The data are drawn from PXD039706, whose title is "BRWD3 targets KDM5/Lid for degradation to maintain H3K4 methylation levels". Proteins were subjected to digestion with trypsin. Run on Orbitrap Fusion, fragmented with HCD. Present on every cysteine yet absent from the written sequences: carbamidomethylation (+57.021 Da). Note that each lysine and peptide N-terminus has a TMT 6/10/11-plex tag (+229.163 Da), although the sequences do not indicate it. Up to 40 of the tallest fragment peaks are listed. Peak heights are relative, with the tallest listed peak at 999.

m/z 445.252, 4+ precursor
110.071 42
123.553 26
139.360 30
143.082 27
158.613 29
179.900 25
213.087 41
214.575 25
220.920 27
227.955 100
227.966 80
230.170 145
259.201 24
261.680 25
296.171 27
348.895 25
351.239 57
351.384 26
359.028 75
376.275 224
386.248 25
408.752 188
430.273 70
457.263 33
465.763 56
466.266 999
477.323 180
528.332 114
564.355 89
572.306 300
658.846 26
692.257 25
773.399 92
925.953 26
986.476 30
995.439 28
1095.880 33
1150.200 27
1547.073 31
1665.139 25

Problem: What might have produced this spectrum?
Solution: NKDDPDASTK
Confidence: very high
Close rivals: -

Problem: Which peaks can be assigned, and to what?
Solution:
DP internal 213.087
cleaved tag 230.170
b2++ 351.239
y1 376.275
b3++ 408.752
b4-H2O++ 457.263
b4++ 466.266
y2 477.323
y3 564.355
b6++ 572.306

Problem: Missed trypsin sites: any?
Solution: 1: after K2.

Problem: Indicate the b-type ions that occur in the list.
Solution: b2, b3, b4 and b6.

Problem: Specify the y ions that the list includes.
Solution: y1, y2 and y3.

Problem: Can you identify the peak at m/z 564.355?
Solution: m/z: 564.355 | Ion: y3 | Description: the last 3 residues (STK), charge 1+